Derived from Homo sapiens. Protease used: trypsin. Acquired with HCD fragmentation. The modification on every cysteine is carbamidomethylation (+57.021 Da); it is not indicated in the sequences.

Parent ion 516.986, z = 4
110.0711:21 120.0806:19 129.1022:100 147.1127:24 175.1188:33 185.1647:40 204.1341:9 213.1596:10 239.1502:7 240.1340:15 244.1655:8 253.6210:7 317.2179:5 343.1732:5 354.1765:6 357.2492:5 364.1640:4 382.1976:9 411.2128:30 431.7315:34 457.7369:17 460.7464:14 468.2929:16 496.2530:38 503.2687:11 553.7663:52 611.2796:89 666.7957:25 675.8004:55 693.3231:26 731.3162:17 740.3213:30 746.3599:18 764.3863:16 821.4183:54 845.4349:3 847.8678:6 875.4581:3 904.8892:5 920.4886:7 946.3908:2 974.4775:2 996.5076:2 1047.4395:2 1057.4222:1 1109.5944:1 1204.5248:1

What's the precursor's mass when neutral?
With 1.00728 as the proton mass, (m/z − 1.00728) × 4 = 2063.915 Da.

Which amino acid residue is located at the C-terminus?
Arginine (R)

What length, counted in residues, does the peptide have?
Residues: 17.

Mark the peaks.
  175.1188 y1 +R
  382.1976 y6^2+
  431.7315 y7^2+ +V
  496.2530 y8^2+ +E
  553.7663 y9^2+ +D
  611.2796 y10^2+ +D
  675.8004 y11^2+ +E
  740.3213 y12^2+ +E
  847.8678 y14^2+ +TN
  904.8892 y15^2+ +N
  746.3599 y6-NH3
  845.4349 y7-NH3
  974.4775 y8-NH3
  1204.5248 y10-NH3
  666.7957 y11-H2O^2+
  731.3162 y12-H2O^2+
  239.1502 b2-H2O
  240.1340 b2-NH3
  120.0806 b2-H2O^2+
  354.1765 b3-NH3

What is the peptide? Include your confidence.
QKNTNEEDDEVREAMTR
Probability correct: 0.99

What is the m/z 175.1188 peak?
m/z: 175.1188 | Ion: y1 | Description: the last residue (R), charge 1+